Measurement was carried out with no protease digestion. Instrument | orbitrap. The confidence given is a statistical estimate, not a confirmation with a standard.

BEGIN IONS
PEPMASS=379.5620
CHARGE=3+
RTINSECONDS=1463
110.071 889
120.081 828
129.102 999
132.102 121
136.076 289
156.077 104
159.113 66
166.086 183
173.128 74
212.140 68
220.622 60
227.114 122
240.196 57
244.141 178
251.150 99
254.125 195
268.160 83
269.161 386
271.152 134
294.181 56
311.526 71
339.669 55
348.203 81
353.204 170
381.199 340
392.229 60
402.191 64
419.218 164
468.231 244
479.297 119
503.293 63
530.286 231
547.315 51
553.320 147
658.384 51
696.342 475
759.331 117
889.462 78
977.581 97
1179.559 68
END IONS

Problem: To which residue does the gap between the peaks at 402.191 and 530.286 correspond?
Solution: The residue matching the gap of 128.095 is lysine (K), residue mass 128.095.

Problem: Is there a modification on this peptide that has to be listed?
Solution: The answer is no.

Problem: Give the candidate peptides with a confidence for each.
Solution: NRMKKPLHL (99%)

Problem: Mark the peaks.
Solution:
- 110.071: Imm-H
- 269.161: y(2)
- 530.286: b(4)
- 254.125: b(2)-NH3
- 271.152: b(2)
- 132.102: y(1)
- 479.297: y(4)
- 251.150: y(2)-H2O
- 348.203: PLH internal
- 402.191: b(3)
- 503.293: b(8)^2+
- 658.384: b(5)

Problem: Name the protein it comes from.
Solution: Nuclear pore complex protein Nup155 (NUP155, O75694), residues 1315 to 1323.

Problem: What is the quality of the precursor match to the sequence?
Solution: The expected m/z is 379.5622, making the error -0.6 ppm.